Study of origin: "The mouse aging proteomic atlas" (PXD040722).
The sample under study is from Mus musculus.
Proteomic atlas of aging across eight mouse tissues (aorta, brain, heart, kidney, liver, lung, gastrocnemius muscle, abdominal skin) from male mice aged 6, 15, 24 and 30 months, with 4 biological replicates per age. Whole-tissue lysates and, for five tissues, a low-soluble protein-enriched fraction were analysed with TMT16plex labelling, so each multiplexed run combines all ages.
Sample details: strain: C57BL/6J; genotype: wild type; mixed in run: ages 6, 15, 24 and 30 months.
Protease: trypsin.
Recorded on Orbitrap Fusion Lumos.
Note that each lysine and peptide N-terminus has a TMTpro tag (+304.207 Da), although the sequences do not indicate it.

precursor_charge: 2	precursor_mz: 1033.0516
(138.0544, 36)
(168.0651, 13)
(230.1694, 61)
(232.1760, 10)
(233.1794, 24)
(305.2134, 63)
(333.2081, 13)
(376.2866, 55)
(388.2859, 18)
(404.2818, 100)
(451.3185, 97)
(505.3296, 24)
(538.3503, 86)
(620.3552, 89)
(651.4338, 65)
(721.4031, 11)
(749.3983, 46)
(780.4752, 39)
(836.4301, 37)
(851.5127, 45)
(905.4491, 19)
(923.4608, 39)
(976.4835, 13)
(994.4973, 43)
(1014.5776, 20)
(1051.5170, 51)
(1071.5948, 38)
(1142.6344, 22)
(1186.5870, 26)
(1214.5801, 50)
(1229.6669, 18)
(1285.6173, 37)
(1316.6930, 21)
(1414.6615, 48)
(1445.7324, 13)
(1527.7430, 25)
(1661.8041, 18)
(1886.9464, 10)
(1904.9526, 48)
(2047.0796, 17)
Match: VTDESSAGYAELSK, confident, 99%
Modifications: only the fixed ones | Elemental formula: C77[13C]14H147N17[15N]4O32 | Monoisotopic mass: 2064.0872 Da | Share of listed intensity explained: 83% | Backbone bonds with an ion: 13 of 13 | From protein: Oxygen-regulated protein 1 (Rp1, A0A140LHJ6) | Location: 655-668 | Order not shown by the fragments: none
Identified fragments: 451.3185 [y1], 538.3503 [y2], 651.4338 [y3], 780.4752 [y4], 851.5127 [y5], 1014.5776 [y6], 1071.5948 [y7], 1142.6344 [y8], 1229.6669 [y9], 1316.6930 [y10], 1445.7324 [y11], 1661.8041 [y13], 404.2818 [b1], 505.3296 [b2], 620.3552 [b3], 749.3983 [b4], 836.4301 [b5], 923.4608 [b6], 994.4973 [b7], 1051.5170 [b8], 1214.5801 [b9], 1285.6173 [b10], 1414.6615 [b11], 1527.7430 [b12], 905.4491 [b6-H2O], 976.4835 [b7-H2O], 376.2866 [a1], 721.4031 [a4], 1186.5870 [a9], 305.2134 [whole tag]